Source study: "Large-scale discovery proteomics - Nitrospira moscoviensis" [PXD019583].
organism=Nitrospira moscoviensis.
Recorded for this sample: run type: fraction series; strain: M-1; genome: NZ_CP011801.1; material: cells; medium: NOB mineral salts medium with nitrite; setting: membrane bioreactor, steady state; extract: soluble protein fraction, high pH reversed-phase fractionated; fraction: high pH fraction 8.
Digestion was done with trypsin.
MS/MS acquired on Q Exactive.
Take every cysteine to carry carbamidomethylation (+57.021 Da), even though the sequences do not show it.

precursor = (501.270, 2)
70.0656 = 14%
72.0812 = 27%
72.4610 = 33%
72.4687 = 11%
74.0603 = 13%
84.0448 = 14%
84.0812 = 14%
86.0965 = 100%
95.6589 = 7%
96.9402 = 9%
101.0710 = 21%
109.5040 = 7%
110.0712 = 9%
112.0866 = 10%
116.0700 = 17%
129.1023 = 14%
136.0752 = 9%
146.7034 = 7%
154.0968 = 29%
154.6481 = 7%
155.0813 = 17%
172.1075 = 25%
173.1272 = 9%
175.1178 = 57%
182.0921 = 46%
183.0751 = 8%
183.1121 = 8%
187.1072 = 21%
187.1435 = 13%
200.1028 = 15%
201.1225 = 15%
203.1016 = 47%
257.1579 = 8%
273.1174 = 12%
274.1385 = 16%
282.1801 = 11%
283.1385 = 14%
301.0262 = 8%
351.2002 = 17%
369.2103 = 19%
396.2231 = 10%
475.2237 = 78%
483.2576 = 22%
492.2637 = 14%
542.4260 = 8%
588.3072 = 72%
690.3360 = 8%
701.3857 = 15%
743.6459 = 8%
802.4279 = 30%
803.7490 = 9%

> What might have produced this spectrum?
QATLLGQDR (99%)

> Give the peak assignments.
{"y1+": 175.1178, "y4+": 475.2237, "y5+": 588.3072, "y6+": 701.3857, "y6++": 351.2002, "y7+": 802.4279, "b2+": 200.1028, "y2-NH3+": 273.1174, "b2-H2O+": 182.0921, "b2-NH3+": 183.0751, "b3-H2O+": 283.1385, "b4-H2O+": 396.2231, "a1+": 101.0710, "a2+": 172.1075, "parent-H2O++": 492.2637, "immonium T": 74.0603, "immonium Q-NH3": 84.0448, "immonium L/I": 86.0965, "immonium R-NH3": 112.0866}

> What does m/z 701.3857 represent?
For m/z 701.3857, the assignment is y6+: the last 6 residues (LLGQDR), charge 1+.

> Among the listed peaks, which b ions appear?
b2.